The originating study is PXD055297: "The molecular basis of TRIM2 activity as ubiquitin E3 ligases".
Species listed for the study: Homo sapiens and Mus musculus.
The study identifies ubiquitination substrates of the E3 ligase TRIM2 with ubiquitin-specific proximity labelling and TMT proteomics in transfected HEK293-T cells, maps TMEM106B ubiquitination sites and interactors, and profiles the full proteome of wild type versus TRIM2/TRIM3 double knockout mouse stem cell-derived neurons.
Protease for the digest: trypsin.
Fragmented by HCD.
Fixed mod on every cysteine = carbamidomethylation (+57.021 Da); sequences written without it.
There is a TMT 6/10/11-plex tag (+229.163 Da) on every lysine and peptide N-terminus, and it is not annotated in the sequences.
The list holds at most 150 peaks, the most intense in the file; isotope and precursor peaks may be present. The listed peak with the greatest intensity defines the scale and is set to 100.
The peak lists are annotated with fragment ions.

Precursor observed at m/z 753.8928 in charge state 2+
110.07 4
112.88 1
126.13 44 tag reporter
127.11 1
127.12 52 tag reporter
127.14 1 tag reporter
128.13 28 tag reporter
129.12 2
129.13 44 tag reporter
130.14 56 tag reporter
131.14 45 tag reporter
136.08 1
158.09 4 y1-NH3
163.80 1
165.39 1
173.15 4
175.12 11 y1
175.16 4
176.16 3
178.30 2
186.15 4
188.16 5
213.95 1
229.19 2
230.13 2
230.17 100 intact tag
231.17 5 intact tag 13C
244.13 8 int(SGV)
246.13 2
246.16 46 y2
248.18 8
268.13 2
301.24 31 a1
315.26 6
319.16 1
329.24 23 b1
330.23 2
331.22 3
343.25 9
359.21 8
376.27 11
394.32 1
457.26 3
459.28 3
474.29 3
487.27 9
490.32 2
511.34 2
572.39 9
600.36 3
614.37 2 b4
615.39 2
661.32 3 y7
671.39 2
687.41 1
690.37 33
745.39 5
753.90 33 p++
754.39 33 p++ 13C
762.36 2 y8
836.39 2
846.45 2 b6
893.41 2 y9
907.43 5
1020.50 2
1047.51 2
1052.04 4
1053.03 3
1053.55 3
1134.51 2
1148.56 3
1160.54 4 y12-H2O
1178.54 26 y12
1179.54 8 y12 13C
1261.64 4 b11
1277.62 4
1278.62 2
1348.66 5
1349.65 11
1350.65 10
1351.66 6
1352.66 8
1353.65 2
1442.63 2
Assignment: VPSTMTGSGVDAR
How sure: confident, 99%
Runners-up: none
Modified residues: only the fixed ones; Neutral mass: 1505.771 Da